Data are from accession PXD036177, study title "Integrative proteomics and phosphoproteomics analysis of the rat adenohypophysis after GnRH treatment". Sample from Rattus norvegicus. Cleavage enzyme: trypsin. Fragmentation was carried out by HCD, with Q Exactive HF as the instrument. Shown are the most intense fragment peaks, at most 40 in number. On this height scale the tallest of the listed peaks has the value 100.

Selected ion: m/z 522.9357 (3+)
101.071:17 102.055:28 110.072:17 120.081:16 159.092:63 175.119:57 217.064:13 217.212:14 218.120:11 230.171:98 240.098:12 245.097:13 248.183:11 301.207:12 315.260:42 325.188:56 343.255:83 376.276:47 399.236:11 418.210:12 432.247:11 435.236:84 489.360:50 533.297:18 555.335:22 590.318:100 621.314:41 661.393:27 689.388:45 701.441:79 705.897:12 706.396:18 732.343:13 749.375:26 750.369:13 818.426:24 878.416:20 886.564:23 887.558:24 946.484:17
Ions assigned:
m/z 175.119: y1 +R
m/z 435.236: y3 +PY
m/z 218.120: y3++
m/z 621.314: y4 +W
m/z 749.375: y5 +Q
m/z 878.416: y6 +E
m/z 301.207: b1 +[TMT6plex]-A
m/z 432.247: b2 +M
m/z 533.297: b3 +T
m/z 590.318: b4 +G
m/z 689.388: b5 +V
m/z 818.426: b6 +E
m/z 946.484: b7 +Q
m/z 418.210: y3-NH3
m/z 732.343: y5-NH3
m/z 661.393: a5
m/z 101.071: Q immonium
m/z 102.055: E immonium
m/z 159.092: W immonium
m/z 230.171: tag ion
Possible sequences:
1. [TMT6plex]-AMTGVEQWPYR | 99%
Modifications: a TMT 6/10/11-plex tag on the N-terminus
Cleavages seen: 9 of 10
Source protein: T-complex protein 1 subunit gamma (Cct3, Q6P502)
Position in protein: 428-438
Protein's organism: Rattus norvegicus
Observed mass: 1565.785 Da